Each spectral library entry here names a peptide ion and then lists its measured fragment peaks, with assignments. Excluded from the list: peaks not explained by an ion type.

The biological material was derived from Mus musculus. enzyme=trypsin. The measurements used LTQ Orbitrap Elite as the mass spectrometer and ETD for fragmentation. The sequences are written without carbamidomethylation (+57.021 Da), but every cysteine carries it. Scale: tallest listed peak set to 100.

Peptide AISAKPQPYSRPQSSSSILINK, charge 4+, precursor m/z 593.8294
245.14 / 90 z2;
360.22 / 44 c4;
471.31 / 64 z4;
585.38 / 71 c6;
657.37 / 51 c12²⁺;
657.88 / 76 c12²⁺ isotope;
671.42 / 48 z6;
721.40 / 92 c13²⁺;
764.91 / 55 c14²⁺;
765.42 / 73 c14²⁺ isotope;
845.49 / 55 z8;
851.95 / 52 c16²⁺;
894.97 / 61 z16²⁺;
895.46 / 100 c17²⁺;
932.53 / 94 z9;
952.01 / 80 c18²⁺;
1008.53 / 40 c19²⁺;
1060.58 / 56 c10;
1065.08 / 48 c20²⁺;
1157.62 / 54 z11;
1314.73 / 48 z12+H;
1789.92 / 41 c17
Conf.: confident

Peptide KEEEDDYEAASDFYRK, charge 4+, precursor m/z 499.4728
146.13 / 16 c1;
275.17 / 72 c2;
287.20 / 66 z2;
404.22 / 76 c3;
450.26 / 34 z3;
471.24 / 27 z8²⁺;
533.26 / 69 c4;
535.76 / 67 z9²⁺;
597.33 / 23 z4;
617.29 / 42 z10²⁺;
642.77 / 38 c11²⁺;
674.80 / 59 z11²⁺;
700.28 / 27 c12²⁺;
712.35 / 30 z5;
713.36 / 38 z5+H;
732.31 / 56 z12²⁺;
763.31 / 35 c6;
773.81 / 29 c13²⁺;
796.84 / 56 z13²⁺;
855.35 / 55 c14²⁺;
861.36 / 54 z14²⁺;
925.88 / 13 z15²⁺;
926.38 / 78 c7;
933.40 / 100 c15²⁺;
942.47 / 12 z8+H;
1055.42 / 27 c8;
1070.51 / 8 z9;
1071.52 / 25 z9+H;
1234.58 / 16 z10+H;
1284.52 / 27 c11;
1349.61 / 24 z11+H;
1399.55 / 10 c12;
1400.55 / 12 c12 isotope;
1464.63 / 20 z12+H;
1709.69 / 12 c14;
1710.69 / 18 c14 isotope;
1722.72 / 14 z14+H;
1866.78 / 12 y15
Conf.: confident

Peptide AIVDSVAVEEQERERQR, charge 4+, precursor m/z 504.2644
159.10 / 65 z1;
175.12 / 7 y1;
287.16 / 29 z2;
301.23 / 18 c3;
364.71 / 8 z5²⁺;
416.25 / 16 c4;
429.23 / 28 z6²⁺;
443.26 / 12 z3;
493.26 / 12 z7²⁺;
557.78 / 19 z8²⁺;
572.31 / 8 z4;
602.35 / 7 c6;
643.00 / 27 z16³⁺;
707.35 / 8 z11²⁺;
756.89 / 12 z12²⁺;
786.90 / 9 c14²⁺;
787.40 / 10 c14²⁺ isotope;
800.40 / 16 z13²⁺;
857.92 / 15 z14²⁺;
864.95 / 27 c15²⁺;
901.50 / 19 c9;
928.98 / 100 c16²⁺;
964.00 / 6 z16²⁺;
1030.54 / 6 c10;
1115.56 / 11 z8+H;
1158.60 / 20 c11;
1287.64 / 8 c12;
1572.78 / 8 c14;
1573.78 / 11 c14 isotope;
1600.81 / 7 z13+H;
1715.84 / 7 z14+H;
1716.85 / 9 z14+H isotope
Conf.: confident

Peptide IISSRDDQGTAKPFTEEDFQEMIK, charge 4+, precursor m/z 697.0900
260.20 / 13 y2;
331.23 / 22 c3;
375.22 / 59 z3;
418.27 / 46 c4;
504.26 / 59 z4;
574.37 / 89 c5;
632.32 / 21 z5;
689.40 / 59 c6;
693.87 / 78 c13²⁺;
767.40 / 39 c14²⁺;
767.91 / 48 c14²⁺ isotope;
804.42 / 63 c7;
813.39 / 28 z13²⁺;
813.89 / 32 z13²⁺ isotope;
817.93 / 46 c15²⁺;
882.46 / 38 c16²⁺;
894.42 / 76 z7;
899.43 / 15 z15²⁺;
932.49 / 12 c8;
946.97 / 100 c17²⁺;
989.50 / 21 c9;
991.98 / 49 z17²⁺;
1004.49 / 22 c18²⁺;
1023.46 / 32 z8;
1049.48 / 17 z18²⁺;
1078.01 / 16 c19²⁺;
1107.01 / 41 z19²⁺;
1142.05 / 39 c20²⁺;
1152.50 / 20 z9;
1161.59 / 29 c11;
1185.04 / 32 z20²⁺;
1206.57 / 45 c21²⁺;
1228.56 / 13 z21²⁺;
1229.06 / 21 z21²⁺ isotope;
1253.55 / 27 z10;
1328.62 / 17 c23²⁺;
1329.14 / 44 c23²⁺ isotope;
1400.60 / 38 z11;
1401.62 / 29 z11+H;
1983.95 / 15 z17+H
Conf.: confident

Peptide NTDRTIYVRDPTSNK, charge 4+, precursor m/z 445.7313
147.11 / 14 y1;
233.13 / 61 c2;
245.14 / 58 z2;
261.16 / 9 y2;
332.17 / 49 z3;
348.15 / 79 c3;
348.19 / 11 y3;
433.22 / 11 z4;
504.25 / 51 c4;
532.27 / 18 z9²⁺;
532.77 / 19 z9²⁺ isotope;
568.81 / 100 c9²⁺;
605.30 / 49 c5;
639.34 / 38 z11²⁺;
639.84 / 46 z11²⁺ isotope;
645.30 / 80 z6;
674.85 / 16 c11²⁺;
717.39 / 74 z12²⁺;
717.89 / 75 z12²⁺ isotope;
725.38 / 39 c12²⁺;
725.88 / 40 c12²⁺ isotope;
768.90 / 51 c13²⁺;
774.90 / 58 z13²⁺;
775.40 / 75 z13²⁺ isotope;
801.40 / 11 z7;
825.43 / 16 z14²⁺;
825.92 / 81 c14²⁺;
826.42 / 93 c14²⁺ isotope;
980.51 / 11 c8;
1277.66 / 10 z11;
1278.68 / 16 z11+H;
1434.77 / 35 z12+H
Conf.: confident

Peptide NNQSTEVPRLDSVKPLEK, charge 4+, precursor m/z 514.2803
246.12 / 86 c2;
260.14 / 63 z2;
373.22 / 38 z3;
374.18 / 30 c3;
392.74 / 29 z7²⁺;
450.25 / 28 z8²⁺;
461.21 / 19 c4;
506.79 / 43 z9²⁺;
522.27 / 10 c9²⁺;
562.26 / 74 c5;
578.81 / 31 c10²⁺;
584.85 / 60 z10²⁺;
598.37 / 59 z5;
614.39 / 10 y5;
636.32 / 49 c11²⁺;
642.01 / 24 z17³⁺;
642.34 / 31 c17³⁺;
691.30 / 15 c6;
697.44 / 18 z6;
729.37 / 60 c13²⁺;
747.43 / 54 z13²⁺;
784.47 / 44 z7;
785.48 / 64 z7+H;
797.95 / 16 z14²⁺;
800.48 / 11 y7;
841.47 / 25 z15²⁺;
841.95 / 61 c15²⁺;
887.42 / 52 c8;
898.49 / 57 c16²⁺;
905.49 / 79 z16²⁺;
962.52 / 16 z17²⁺;
963.02 / 100 c17²⁺;
1043.53 / 36 c9;
1156.61 / 33 c10;
1169.68 / 18 z10+H;
1271.63 / 67 c11;
1358.67 / 10 c12;
1457.73 / 32 c13;
1458.73 / 34 c13 isotope;
1811.00 / 24 z16+H;
1925.03 / 12 c17
Conf.: confident